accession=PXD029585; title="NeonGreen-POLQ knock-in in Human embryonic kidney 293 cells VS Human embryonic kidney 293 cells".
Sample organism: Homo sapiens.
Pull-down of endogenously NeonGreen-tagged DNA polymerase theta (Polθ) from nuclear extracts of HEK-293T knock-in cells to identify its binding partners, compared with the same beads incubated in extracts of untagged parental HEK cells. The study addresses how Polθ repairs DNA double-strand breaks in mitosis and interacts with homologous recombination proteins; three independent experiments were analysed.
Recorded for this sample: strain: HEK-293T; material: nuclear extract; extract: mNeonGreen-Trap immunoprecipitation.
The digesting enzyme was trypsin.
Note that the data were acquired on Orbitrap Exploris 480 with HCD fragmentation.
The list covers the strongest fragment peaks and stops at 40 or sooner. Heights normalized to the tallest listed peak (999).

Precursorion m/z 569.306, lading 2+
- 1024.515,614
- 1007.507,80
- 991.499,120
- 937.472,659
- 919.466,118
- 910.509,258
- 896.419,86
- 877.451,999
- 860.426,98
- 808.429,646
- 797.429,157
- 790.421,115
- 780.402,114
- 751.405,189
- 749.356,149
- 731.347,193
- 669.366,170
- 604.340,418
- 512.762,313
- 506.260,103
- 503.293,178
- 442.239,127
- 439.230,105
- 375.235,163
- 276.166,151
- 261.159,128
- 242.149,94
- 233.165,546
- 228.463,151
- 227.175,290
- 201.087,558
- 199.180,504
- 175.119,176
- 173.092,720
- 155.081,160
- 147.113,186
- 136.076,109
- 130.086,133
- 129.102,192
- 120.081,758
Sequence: IFSQRPFDK
Match confidence: almost certain
Monoisotopic mass: 1136.5978 Da
Matched intensity: 40%
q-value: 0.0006
Protein: CCAAT/enhancer-binding protein zeta (CEBPZ, Q03701)
Position in protein: 306-314
Protein's organism: Homo sapiens
Order not shown by the fragments: Q4-R5, P6-D8
Matched peaks: {"877.45": "y7", "120.08": "immonium F", "1024.52": "y8", "233.17": "a2", "512.76": "y8++", "129.10": "y1-H2O", "147.11": "y1", "130.09": "y1-NH3", "261.16": "b2", "991.50": "b8", "790.42": "y6", "439.23": "y7++", "506.26": "y4", "860.43": "y7-NH3"}
Apparently also in the isolation window: AEEGFTQVTR (2+, m/z 569.28): y1 175.12, b2 201.09, y2 276.17, y3 375.24, y4 503.29, y5 604.34, y6 751.41, y7 808.43, y8 937.47